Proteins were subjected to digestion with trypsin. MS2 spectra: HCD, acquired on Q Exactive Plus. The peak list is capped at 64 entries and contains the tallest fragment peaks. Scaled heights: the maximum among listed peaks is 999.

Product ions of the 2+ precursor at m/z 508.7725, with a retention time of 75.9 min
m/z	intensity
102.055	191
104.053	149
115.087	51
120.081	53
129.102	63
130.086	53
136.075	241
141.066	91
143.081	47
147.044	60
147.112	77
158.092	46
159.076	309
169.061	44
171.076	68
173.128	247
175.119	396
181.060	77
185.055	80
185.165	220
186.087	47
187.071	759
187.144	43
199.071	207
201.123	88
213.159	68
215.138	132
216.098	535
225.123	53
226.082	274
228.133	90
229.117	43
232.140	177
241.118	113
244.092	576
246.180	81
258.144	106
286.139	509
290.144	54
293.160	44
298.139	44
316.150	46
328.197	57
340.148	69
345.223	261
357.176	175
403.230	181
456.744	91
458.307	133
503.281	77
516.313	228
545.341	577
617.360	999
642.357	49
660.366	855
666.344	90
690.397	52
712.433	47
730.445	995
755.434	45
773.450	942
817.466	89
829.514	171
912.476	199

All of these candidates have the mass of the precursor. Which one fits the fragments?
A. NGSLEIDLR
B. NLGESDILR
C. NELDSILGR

NELDSILGR, choice C. b and y ions matched: 3 for A, 3 for B and 9 for C.

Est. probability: 0.99
Peak identities: 102.055 (imm(E)), 158.092 (y1-NH3), 175.119 (y1), 216.098 (a2), 226.082 (b2-H2O), 232.140 (y2), 244.092 (b2), 298.139 (internal-LDS-H2O), 316.150 (internal-LDS), 328.197 (y3-NH3), 340.148 (b3-NH3), 345.223 (y3), 357.176 (b3), 458.307 (y4), 545.341 (y5), 642.357 (y6-H2O), 660.366 (y6), 755.434 (y7-H2O), 773.450 (y7)
Further peaks fit a co-eluting peptide: DAVITLIDR [z=2] - 187.071 (b2), 286.139 (b3), 290.144 (y2), 403.230 (y3), 516.313 (y4), 617.360 (y5), 730.445 (y6), 829.514 (y7)